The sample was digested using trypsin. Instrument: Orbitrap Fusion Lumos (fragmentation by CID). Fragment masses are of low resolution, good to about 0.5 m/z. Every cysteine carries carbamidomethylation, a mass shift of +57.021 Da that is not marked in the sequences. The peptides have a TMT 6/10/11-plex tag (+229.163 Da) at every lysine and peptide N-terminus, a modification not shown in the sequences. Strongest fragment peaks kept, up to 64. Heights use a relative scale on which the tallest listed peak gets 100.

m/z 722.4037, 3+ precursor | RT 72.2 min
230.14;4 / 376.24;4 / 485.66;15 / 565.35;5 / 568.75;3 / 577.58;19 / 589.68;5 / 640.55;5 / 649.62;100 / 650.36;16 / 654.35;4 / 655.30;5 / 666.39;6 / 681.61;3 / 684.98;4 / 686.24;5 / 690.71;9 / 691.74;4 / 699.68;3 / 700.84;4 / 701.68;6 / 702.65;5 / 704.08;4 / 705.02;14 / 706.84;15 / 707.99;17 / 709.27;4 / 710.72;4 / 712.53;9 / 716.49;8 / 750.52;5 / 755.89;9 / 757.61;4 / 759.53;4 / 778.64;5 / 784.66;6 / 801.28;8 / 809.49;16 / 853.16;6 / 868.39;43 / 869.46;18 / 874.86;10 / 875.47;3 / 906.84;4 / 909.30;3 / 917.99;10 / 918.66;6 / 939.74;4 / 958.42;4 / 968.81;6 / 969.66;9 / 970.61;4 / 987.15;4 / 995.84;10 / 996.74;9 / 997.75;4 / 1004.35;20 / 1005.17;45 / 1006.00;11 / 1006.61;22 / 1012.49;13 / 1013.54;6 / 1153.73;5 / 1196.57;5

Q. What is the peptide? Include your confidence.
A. TSFTSDGSPSPLGGIKR
Probability: 0.99
Could also be: none

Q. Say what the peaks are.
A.
759.53: y5
969.66: y7
485.66: y7++
1153.73: y9
577.58: y9++
649.62: y11++
706.84: y12++
750.52: y13++
801.28: y14++
874.86: y15++
917.99: y16++
565.35: b3
666.39: b4
868.39: b6
1012.49: b8
1196.57: b10
704.08: b12++
995.84: b16++
869.46: b6 13C
970.61: y7 13C
1013.54: b8 13C

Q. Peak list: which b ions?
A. b3, b4, b6, b8, b10, b12 and b16.

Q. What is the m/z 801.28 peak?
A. m/z 801.28 represents y14++, namely the last 14 residues (TSDGSPSPLGGIKR), charge 2+.